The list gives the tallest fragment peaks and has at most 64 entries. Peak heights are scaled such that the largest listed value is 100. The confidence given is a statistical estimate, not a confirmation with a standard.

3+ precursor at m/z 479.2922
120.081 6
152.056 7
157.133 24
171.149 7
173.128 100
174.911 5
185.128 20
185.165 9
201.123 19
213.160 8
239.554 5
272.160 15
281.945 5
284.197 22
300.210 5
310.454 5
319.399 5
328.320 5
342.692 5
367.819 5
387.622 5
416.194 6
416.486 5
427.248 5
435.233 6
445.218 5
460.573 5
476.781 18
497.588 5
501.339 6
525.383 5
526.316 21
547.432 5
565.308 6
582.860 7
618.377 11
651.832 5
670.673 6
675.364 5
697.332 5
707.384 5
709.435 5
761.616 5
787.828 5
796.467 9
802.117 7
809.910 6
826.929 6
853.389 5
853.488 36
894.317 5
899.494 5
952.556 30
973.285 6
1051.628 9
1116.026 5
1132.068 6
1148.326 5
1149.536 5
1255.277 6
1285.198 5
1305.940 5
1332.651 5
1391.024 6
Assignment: SIALVVGSAHLAGLK
Conf.: 0.99
Chemical formula: C65H114N18O18
Intensity explained: 60%
Bonds covered: 8 of 14
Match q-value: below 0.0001
Protein: Uncharacterized protein (CHLRE_16g665200v5, A8JF88)
Residues: 296-310
Organism: Chlamydomonas reinhardtii
Measured neutral mass: 1434.855 Da
Residues whose order the peaks leave open: S1-I2, A9-H10, L11-K15
Ion assignments: a2 (173.128), y9 (853.488), y10 (952.556), int IA-CO (157.133), int ALV (284.197), y11++ (526.316), int IA (185.128), b2 (201.123), y10++ (476.781), b3 (272.160), y13++ (618.377), int LV-CO (185.165), y11 (1051.628), y8 (796.467), int LV (213.160), y12++ (582.860), y5 (501.339), y7 (709.435), y9++ (427.248)

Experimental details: Species sampled: Chlamydomonas reinhardtii. Conditions of this sample: material: soluble secretome of mating gametes; extract: SDS-PAGE gel slice, tryptic digest. The digest was prepared with trypsin. MS used: Orbitrap Fusion.